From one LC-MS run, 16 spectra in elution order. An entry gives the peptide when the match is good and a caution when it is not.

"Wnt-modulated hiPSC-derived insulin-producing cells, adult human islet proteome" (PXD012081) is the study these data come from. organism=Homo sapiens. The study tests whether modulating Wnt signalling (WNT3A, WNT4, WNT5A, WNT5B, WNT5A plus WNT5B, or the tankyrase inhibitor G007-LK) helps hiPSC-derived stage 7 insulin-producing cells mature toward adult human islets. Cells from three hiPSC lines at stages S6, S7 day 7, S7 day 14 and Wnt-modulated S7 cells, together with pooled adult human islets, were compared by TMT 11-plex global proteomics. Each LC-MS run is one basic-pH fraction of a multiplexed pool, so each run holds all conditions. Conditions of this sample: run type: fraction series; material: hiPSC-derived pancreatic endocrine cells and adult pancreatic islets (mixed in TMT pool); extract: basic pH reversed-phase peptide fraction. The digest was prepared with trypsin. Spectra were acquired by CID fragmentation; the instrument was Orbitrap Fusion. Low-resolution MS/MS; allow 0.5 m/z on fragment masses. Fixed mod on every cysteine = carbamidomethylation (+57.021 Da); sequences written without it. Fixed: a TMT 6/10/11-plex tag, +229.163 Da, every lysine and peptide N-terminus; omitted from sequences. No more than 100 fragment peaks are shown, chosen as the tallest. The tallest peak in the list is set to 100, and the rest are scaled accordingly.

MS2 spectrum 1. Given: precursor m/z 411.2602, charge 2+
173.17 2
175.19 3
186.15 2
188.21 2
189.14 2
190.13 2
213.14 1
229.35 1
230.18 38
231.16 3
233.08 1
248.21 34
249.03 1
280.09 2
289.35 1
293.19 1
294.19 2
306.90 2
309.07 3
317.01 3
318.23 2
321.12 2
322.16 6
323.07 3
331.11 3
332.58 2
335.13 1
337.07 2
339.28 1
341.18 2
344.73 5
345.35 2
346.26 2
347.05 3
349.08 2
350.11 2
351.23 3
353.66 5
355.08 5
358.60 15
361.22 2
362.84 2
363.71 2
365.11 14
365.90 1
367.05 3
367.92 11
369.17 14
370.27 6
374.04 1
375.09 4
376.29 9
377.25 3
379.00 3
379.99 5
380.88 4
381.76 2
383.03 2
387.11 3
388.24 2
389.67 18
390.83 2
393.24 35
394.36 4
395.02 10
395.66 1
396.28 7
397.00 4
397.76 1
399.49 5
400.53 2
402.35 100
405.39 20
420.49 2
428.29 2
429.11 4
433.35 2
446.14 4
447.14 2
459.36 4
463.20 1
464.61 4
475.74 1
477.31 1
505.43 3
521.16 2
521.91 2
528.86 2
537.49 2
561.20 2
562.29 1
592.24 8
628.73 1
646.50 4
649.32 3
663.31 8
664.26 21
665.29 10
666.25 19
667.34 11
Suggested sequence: unknown
Neutral mass: 820.506 Da

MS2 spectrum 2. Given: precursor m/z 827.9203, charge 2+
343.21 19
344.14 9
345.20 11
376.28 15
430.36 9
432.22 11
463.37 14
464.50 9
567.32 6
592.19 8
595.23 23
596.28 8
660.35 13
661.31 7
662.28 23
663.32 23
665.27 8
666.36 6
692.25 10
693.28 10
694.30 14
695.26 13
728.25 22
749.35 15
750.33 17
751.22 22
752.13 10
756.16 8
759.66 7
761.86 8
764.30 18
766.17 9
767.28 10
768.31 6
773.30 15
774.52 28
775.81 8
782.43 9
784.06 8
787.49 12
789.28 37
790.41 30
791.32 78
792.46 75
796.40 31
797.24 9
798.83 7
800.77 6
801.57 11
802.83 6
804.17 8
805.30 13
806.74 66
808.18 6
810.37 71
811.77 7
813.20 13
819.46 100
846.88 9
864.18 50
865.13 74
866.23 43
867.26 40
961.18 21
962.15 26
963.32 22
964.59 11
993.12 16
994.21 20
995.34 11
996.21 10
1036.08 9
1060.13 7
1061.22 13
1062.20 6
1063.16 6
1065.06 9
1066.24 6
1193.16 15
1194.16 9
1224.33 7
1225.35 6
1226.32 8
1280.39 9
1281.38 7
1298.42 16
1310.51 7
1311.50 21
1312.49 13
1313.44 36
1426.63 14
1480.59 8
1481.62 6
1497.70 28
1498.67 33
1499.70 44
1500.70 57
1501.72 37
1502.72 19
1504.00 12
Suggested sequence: no peptide assigned
Neutral mass: 1653.826 Da

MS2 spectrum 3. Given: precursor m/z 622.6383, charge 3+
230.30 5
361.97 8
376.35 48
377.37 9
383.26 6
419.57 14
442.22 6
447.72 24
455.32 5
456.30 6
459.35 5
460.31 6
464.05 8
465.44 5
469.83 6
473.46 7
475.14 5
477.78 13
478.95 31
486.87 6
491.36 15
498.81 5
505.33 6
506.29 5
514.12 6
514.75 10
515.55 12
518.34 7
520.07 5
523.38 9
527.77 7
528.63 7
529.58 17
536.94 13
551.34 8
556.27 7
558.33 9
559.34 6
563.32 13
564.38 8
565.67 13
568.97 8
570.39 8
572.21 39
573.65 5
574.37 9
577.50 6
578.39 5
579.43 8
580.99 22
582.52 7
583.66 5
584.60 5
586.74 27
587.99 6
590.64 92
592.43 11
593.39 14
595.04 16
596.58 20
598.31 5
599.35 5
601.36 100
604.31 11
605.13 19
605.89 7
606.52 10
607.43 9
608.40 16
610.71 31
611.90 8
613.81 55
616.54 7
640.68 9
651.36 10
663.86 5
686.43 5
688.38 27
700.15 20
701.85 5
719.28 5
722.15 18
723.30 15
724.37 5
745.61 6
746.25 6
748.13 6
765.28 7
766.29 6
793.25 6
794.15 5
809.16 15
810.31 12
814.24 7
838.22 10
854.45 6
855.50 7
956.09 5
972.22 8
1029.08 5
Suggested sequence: unknown
Neutral mass: 1864.893 Da

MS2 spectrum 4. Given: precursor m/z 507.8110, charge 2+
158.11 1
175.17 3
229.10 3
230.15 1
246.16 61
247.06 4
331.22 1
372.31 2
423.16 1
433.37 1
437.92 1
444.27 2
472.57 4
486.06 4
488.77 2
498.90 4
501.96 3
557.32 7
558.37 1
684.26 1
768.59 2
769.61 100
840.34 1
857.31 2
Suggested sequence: unassigned
Neutral mass: 1013.607 Da

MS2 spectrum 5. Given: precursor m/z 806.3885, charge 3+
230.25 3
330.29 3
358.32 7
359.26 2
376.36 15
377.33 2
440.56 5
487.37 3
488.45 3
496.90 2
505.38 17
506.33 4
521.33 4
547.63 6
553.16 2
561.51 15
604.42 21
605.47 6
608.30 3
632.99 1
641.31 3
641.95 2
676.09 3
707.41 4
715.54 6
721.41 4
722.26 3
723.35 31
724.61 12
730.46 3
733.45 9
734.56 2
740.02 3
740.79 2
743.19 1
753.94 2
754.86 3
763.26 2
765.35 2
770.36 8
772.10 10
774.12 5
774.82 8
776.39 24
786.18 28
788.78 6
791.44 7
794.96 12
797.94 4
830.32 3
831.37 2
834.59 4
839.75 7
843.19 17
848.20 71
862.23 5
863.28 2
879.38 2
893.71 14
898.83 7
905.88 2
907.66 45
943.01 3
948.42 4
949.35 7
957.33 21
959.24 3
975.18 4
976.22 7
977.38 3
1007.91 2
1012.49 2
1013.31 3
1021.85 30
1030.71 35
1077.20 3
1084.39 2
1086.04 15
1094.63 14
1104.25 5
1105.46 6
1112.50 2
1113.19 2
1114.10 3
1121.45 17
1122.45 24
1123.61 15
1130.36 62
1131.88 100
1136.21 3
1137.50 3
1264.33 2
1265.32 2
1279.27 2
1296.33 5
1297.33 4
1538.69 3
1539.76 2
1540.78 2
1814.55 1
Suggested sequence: QYSDRLECCENEVEK 99%
Mods: only the fixed ones
Backbone bonds with an ion: 13 of 14
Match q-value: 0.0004
Protein: NEDD8 ultimate buster 1 (NUB1, Q9Y5A7)
Species: Homo sapiens
Neutral mass: 2416.144 Da
Annotation: {"a1+": 330.29, "y1+": 376.36, "y1+ 13C": 377.33, "y2-H2O+": 487.37, "y2+": 505.38, "y2+ 13C": 506.33, "b2+": 521.33, "b7++": 561.51, "y3+": 604.42, "y3+ 13C": 605.47, "b3+": 608.30, "b8++": 641.31, "y4-H2O+": 715.54, "b9++": 721.41, "b4+": 723.35, "y4+": 733.45, "y4+ 13C": 734.56, "b10++": 786.18, "b11++": 843.19, "y11++": 848.20, "b12++": 907.66, "b13++": 957.33, "y14++": 1030.71, "y10+": 1538.69, "y10+ 13C": 1539.76}

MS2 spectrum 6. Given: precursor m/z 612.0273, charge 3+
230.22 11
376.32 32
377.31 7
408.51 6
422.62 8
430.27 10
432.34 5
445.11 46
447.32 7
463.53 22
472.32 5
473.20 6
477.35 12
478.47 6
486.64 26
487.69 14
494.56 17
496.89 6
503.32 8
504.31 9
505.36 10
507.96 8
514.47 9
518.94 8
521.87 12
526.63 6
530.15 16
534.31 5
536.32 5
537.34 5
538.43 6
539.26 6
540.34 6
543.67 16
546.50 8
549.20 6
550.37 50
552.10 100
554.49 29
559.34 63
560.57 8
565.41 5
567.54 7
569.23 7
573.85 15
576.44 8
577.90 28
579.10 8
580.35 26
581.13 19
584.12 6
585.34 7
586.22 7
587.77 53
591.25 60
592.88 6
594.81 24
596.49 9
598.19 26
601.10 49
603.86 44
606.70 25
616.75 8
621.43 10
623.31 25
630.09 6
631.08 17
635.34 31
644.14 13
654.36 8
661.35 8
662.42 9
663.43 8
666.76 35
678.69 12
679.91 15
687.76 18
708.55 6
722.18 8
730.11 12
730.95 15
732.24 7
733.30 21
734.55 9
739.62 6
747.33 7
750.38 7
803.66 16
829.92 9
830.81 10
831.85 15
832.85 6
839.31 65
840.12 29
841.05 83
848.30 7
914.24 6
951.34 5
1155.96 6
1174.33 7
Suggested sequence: not identified
Neutral mass: 1833.060 Da

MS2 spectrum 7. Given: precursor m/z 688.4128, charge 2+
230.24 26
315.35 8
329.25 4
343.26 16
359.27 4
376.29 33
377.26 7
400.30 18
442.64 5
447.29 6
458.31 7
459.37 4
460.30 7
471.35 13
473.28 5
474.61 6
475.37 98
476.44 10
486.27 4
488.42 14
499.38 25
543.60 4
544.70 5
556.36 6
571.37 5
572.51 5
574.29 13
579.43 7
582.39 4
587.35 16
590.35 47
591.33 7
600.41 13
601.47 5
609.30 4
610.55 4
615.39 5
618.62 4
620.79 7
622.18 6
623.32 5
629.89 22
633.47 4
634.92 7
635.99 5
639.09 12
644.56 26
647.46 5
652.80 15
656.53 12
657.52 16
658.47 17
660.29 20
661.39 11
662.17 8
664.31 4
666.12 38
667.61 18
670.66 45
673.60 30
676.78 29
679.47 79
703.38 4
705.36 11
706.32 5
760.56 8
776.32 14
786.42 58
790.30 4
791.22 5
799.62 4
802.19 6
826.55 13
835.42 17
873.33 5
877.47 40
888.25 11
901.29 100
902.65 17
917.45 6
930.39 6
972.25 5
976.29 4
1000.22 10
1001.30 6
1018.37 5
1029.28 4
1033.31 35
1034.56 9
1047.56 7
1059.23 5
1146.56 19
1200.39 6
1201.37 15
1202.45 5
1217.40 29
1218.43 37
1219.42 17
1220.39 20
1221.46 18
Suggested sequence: unidentified
Neutral mass: 1374.811 Da

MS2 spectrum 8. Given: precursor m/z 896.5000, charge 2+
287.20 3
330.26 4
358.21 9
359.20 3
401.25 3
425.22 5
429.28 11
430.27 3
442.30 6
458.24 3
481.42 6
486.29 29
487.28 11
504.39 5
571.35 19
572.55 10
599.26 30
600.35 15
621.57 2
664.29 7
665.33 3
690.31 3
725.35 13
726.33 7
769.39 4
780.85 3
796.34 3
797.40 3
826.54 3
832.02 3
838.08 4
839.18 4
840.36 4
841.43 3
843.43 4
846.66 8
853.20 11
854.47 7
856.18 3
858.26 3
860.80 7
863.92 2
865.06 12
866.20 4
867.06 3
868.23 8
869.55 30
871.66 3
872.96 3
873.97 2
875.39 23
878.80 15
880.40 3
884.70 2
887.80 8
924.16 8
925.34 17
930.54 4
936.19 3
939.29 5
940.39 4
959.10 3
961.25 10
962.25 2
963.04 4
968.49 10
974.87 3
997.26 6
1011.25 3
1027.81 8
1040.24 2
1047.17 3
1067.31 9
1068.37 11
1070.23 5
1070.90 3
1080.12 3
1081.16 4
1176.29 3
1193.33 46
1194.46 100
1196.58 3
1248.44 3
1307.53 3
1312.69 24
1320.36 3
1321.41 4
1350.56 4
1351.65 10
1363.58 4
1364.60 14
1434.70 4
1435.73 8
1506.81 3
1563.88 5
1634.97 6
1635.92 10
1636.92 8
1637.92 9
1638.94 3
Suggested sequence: none found
Neutral mass: 1790.985 Da

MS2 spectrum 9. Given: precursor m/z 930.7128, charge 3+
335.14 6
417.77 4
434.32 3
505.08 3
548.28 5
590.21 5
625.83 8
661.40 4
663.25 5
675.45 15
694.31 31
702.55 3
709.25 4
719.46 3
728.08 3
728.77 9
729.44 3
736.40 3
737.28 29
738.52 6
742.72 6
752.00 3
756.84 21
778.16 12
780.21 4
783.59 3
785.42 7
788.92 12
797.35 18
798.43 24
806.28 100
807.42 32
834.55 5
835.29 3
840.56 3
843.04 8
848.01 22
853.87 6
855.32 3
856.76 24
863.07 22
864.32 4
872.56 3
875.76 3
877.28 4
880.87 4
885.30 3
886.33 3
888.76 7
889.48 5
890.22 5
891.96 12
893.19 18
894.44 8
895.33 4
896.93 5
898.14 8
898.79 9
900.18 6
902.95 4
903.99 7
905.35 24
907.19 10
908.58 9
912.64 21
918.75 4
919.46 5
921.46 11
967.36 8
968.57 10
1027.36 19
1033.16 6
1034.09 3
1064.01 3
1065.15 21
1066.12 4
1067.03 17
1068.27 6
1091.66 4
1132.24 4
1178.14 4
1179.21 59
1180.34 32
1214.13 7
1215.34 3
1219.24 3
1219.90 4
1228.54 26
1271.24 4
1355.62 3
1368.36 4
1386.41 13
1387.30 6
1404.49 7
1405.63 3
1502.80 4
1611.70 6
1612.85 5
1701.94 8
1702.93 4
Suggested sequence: unidentified
Neutral mass: 2789.117 Da

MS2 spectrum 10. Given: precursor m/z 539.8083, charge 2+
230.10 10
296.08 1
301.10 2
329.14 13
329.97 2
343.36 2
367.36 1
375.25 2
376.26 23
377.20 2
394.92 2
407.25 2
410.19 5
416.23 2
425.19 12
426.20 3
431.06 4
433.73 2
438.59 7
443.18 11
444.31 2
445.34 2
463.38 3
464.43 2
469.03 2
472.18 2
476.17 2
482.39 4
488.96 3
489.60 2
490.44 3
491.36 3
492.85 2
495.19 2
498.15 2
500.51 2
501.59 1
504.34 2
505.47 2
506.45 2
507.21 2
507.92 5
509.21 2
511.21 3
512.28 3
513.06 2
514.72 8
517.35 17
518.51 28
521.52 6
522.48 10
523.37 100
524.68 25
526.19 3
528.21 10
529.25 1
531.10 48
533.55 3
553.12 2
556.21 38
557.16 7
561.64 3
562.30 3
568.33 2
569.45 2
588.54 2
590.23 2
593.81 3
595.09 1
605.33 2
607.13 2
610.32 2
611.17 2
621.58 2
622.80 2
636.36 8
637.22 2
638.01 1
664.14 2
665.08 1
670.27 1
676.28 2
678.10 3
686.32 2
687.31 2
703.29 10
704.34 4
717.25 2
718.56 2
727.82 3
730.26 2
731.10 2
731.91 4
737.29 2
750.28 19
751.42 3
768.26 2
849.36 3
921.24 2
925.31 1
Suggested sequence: unassigned
Neutral mass: 1077.602 Da

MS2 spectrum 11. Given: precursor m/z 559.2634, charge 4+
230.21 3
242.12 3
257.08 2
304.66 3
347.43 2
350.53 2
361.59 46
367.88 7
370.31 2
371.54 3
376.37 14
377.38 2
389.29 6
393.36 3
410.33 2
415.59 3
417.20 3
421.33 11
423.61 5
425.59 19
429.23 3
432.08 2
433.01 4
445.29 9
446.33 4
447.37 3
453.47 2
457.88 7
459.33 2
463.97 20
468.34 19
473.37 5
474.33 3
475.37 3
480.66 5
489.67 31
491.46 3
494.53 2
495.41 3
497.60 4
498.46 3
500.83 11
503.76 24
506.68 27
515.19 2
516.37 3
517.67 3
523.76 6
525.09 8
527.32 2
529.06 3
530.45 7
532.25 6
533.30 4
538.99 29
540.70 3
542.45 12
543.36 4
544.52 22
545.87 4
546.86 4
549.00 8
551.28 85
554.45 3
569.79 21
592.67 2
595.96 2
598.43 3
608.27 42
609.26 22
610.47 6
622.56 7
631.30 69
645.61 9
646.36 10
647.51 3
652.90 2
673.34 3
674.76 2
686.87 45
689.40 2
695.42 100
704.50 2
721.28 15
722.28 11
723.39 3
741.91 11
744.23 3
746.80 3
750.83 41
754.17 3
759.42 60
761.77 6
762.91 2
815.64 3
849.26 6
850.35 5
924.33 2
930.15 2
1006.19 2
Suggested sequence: none found
Neutral mass: 2233.024 Da

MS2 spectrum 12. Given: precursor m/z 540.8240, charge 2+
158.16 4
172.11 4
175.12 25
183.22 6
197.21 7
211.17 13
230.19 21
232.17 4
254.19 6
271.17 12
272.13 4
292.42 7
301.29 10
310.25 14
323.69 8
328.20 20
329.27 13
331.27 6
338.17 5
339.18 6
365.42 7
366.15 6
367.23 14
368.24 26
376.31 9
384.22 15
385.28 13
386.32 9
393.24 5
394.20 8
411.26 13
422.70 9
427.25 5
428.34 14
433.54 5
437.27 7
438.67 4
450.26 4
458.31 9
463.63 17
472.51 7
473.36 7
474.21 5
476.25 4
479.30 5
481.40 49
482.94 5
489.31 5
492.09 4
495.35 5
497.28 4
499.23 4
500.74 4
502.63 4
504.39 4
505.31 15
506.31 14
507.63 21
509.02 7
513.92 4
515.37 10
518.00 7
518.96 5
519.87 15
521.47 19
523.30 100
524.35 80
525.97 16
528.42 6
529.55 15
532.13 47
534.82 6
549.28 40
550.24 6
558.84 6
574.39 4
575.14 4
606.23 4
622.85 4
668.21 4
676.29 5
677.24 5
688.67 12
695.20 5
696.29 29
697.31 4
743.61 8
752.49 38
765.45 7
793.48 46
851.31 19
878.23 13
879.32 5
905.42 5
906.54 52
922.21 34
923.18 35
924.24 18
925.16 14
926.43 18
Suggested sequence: VGYPFLR 20% / YGVFPLR 20% / anything else 60%
Another sequence also explains some of the peaks.
Neutral mass: 1079.633 Da
Annotation under the best match: {"y1+": 175.12, "y2-NH3+": 271.17, "a1+": 301.29, "b1+": 329.27, "b2-H2O+": 368.24, "a3+": 521.47, "precursor-H2O++": 532.13, "b3+": 549.28, "b3+ 13C": 550.24, "y6+": 752.49, "a5+": 765.45, "b5+": 793.48, "b6+": 906.54}

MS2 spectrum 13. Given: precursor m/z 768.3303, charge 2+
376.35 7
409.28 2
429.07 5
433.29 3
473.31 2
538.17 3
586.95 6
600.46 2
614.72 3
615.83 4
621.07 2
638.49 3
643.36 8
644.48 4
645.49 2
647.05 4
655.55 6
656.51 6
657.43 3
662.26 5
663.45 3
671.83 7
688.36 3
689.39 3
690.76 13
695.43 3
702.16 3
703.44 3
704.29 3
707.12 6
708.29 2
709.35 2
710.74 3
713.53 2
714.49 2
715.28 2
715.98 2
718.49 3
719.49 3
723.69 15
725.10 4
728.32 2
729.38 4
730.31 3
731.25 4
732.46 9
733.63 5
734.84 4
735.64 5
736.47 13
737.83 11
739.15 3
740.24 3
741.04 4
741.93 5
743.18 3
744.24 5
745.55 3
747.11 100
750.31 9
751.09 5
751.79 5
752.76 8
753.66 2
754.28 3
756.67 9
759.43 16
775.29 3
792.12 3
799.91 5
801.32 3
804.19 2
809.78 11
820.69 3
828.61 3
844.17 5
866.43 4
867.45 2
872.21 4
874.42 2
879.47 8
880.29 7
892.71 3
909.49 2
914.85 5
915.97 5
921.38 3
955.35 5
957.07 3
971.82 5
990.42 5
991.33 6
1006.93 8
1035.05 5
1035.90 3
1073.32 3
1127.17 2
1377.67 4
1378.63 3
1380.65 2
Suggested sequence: unknown
Neutral mass: 1534.646 Da

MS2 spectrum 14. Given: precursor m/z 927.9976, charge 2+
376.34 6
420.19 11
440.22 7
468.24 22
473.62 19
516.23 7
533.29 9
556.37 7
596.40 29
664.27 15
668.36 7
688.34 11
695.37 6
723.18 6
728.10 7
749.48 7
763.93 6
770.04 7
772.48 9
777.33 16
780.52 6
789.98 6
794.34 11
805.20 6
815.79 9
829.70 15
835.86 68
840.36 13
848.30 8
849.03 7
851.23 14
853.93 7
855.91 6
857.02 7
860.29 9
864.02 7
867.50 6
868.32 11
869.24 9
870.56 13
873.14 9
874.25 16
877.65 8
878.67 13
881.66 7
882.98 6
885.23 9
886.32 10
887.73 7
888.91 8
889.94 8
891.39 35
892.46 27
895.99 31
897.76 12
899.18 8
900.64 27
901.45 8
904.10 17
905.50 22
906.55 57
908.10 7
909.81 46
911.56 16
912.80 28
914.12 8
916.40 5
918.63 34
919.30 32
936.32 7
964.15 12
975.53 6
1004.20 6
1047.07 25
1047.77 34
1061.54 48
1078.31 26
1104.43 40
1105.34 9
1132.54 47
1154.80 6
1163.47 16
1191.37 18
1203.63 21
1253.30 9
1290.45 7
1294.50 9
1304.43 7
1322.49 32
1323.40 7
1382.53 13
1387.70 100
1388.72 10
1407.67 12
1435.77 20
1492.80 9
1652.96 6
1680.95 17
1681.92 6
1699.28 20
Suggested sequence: not identified
Neutral mass: 1853.981 Da

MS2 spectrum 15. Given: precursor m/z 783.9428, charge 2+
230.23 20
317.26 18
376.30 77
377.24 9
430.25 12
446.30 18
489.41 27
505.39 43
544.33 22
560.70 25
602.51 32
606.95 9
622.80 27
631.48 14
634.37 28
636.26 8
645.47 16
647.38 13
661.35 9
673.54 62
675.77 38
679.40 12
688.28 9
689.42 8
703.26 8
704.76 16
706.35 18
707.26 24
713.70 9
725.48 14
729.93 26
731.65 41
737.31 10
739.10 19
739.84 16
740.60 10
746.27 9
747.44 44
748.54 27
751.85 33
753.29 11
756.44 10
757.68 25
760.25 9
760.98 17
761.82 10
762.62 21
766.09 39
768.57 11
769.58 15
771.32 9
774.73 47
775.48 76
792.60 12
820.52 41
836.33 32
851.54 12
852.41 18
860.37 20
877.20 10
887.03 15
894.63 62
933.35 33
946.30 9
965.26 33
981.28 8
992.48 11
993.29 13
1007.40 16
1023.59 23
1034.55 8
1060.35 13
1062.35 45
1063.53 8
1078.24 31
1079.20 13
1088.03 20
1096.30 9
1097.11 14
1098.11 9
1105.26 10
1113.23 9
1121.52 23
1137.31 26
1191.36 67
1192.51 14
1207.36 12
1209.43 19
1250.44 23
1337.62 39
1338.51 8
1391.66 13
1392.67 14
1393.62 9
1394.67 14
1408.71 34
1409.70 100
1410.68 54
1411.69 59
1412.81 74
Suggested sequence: SLNEFLEEK 98%
Mods: only the fixed ones
Backbone bonds with an ion: 8 of 8
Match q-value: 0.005
Protein: Cytoplasmic dynein 2 heavy chain 1 (DYNC2H1, Q8NCM8)
Species: Homo sapiens
Neutral mass: 1565.871 Da
Annotation: {"b1+": 317.26, "y1+": 376.30, "y1+ 13C": 377.24, "b2+": 430.25, "y2+": 505.39, "b3+": 544.33, "y3+": 634.37, "b4+": 673.54, "y4+": 747.44, "y4+ 13C": 748.54, "precursor-H2O++": 774.73, "b5+": 820.52, "y5+": 894.63, "b6+": 933.35, "y6+": 1023.59, "b7+": 1062.35, "b7+ 13C": 1063.53}

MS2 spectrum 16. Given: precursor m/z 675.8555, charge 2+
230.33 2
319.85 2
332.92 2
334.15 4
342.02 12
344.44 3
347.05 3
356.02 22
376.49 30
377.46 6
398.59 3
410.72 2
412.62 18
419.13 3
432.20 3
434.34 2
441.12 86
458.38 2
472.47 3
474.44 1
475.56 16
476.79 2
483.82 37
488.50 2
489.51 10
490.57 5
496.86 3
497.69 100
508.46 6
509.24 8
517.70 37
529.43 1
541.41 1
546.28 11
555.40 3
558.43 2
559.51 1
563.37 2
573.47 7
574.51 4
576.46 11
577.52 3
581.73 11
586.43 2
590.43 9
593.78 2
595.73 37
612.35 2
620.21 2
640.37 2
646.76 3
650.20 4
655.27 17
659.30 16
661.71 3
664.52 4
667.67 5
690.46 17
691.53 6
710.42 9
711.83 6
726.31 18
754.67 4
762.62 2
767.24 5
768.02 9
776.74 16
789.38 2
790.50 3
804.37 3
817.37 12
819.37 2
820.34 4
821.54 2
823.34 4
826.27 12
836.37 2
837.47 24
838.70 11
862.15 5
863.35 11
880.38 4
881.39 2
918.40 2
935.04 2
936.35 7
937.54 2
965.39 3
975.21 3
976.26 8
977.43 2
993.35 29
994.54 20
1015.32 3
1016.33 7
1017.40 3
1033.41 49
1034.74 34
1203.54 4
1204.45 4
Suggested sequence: none found
Neutral mass: 1349.696 Da